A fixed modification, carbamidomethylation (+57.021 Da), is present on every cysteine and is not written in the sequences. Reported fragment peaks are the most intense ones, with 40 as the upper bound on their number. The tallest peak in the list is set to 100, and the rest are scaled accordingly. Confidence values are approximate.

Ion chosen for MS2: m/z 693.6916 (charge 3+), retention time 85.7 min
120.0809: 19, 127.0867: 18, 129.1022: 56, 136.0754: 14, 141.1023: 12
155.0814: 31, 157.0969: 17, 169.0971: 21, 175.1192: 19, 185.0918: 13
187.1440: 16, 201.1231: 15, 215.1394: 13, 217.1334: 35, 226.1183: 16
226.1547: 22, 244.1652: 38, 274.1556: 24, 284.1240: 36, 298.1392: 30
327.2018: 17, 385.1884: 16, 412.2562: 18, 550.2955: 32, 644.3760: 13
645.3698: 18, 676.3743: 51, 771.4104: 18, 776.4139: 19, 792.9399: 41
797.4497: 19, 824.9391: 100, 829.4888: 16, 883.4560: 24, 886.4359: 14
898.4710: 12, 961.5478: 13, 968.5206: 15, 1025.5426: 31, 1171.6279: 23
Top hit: (ac)-SGPFPAEPTKGPLAM(ox)QPAPK
ID confidence: 90%
PTMs: acetylation on the N-terminus and oxidation on M15 | Cleavages seen: 8 of 19 | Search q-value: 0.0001 | From protein: B-lymphocyte antigen CD20 (Ms4a1, P19437) | Taxon: Mus musculus | Residues the ladder does not order: S1-P3, A6-E7, P8-K10, P12-Q16, P17-A18, P19-K20
Peaks accounted for: y16++ = 824.94, y1-H2O = 129.10, y13++ = 676.37, y16-CH4SO++ = 792.94, y2 = 244.17, b3 = 284.12, y10 = 1025.54, internal PAE = 298.14, y2-H2O = 226.15, imm. F = 120.08, y15++ = 776.41, y4 = 412.26, internal PTK = 327.20, y9 = 968.52, y13-CH4SO++ = 644.38, y10-CH4SO = 961.55, y17++ = 898.47

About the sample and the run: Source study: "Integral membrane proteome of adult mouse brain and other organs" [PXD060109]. Material from Mus musculus was analysed. The sample: genotype: wild type; material: spleen; extract: integral membrane fraction (carbonate-extracted); time: adult. The protein sample was treated with trypsin for digestion.